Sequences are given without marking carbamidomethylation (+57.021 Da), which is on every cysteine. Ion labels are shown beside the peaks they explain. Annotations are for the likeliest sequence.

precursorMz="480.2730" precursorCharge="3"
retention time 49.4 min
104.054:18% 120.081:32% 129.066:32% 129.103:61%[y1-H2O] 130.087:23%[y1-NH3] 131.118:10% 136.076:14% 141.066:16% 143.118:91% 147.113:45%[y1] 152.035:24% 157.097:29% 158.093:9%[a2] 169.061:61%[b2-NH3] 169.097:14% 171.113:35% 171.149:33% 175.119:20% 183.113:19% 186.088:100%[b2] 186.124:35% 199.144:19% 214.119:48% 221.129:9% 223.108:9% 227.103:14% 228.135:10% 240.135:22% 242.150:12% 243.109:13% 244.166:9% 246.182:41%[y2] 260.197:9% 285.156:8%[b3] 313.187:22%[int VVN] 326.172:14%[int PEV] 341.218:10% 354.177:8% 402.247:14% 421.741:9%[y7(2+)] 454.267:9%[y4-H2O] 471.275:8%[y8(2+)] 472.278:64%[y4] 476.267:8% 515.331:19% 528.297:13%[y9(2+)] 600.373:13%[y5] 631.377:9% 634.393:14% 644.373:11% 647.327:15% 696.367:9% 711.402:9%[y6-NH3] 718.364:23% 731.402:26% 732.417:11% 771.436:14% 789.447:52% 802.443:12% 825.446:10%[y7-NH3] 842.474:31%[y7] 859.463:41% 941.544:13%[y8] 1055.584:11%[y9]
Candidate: GQVVNVNQKPEVK 0.99
PTMs: none
Chemical formula: C62H107N19O20
Share of listed intensity explained: 39%
Cleavages seen: 9 of 12
Measured neutral mass: 1437.797 Da

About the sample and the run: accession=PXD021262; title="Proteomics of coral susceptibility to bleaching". Experimental condition: organism: Montipora capitata; material: coral tissue and skeletal matrix. The proteins were cleaved with trypsin. Recorded with HCD fragmentation (instrument: Q Exactive).